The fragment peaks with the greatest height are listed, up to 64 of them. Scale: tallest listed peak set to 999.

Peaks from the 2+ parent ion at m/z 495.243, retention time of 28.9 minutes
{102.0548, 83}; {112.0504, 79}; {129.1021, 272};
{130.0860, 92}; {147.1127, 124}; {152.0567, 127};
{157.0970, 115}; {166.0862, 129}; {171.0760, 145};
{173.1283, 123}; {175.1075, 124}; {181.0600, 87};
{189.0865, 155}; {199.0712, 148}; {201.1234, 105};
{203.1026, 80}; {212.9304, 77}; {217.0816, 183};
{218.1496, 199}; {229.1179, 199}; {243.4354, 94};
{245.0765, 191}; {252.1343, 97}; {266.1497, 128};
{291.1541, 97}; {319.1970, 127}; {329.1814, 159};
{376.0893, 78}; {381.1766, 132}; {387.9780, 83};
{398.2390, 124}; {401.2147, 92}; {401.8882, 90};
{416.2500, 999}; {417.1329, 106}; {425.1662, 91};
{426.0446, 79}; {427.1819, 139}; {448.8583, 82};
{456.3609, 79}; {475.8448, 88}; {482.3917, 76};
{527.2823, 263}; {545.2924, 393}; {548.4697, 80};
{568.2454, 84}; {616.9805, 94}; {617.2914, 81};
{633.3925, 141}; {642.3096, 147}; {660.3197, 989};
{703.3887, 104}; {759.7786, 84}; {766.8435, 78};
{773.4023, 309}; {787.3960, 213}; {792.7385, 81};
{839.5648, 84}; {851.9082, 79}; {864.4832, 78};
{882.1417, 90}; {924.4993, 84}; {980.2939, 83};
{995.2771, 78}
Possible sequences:
1. ESLDEPTAK: 99%
Modifications: none
Theoretical neutral mass: 988.4713 Da
Explained intensity: 55%
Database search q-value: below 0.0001
Protein: Uncharacterized protein (CHLRE_17g744147v5, A0A2K3CS00)
Taxon: Chlamydomonas reinhardtii
Annotated peaks:
{102.0548, 83} (a1); {112.0504, 79} (?); {129.1021, 272} (y1-H2O);
{130.0860, 92} (y1-NH3); {147.1127, 124} (y1); {152.0567, 127} (?);
{157.0970, 115} (?); {166.0862, 129} (?); {171.0760, 145} (?);
{173.1283, 123} (?); {175.1075, 124} (?); {181.0600, 87} (?);
{189.0865, 155} (a2); {199.0712, 148} (b2-H2O); {201.1234, 105} (y2-NH3);
{203.1026, 80} (?); {212.9304, 77} (?); {217.0816, 183} (b2);
{218.1496, 199} (y2); {229.1179, 199} (int LD); {243.4354, 94} (?);
{245.0765, 191} (int DE); {252.1343, 97} (?); {266.1497, 128} (?);
{291.1541, 97} (?); {319.1970, 127} (y3); {329.1814, 159} (?);
{376.0893, 78} (?); {381.1766, 132} (?); {387.9780, 83} (?);
{398.2390, 124} (y4-H2O); {401.2147, 92} (?); {401.8882, 90} (?);
{416.2500, 999} (y4); {417.1329, 106} (?); {425.1662, 91} (?);
{426.0446, 79} (?); {427.1819, 139} (b4-H2O); {448.8583, 82} (?);
{456.3609, 79} (?); {475.8448, 88} (?); {482.3917, 76} (?);
{527.2823, 263} (y5-H2O); {545.2924, 393} (y5); {548.4697, 80} (?);
{568.2454, 84} (?); {616.9805, 94} (?); {617.2914, 81} (?);
{633.3925, 141} (?); {642.3096, 147} (y6-H2O); {660.3197, 989} (y6);
{703.3887, 104} (?); {759.7786, 84} (?); {766.8435, 78} (?);
{773.4023, 309} (y7); {787.3960, 213} (?); {792.7385, 81} (?);
{839.5648, 84} (?); {851.9082, 79} (?); {864.4832, 78} (?);
{882.1417, 90} (?); {924.4993, 84} (?); {980.2939, 83} (?);
{995.2771, 78} (?)

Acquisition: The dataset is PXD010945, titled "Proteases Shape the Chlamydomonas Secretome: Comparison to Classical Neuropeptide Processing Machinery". The material is from Chlamydomonas reinhardtii. Digestion: trypsin. Measurements were performed with Orbitrap Fusion as the instrument.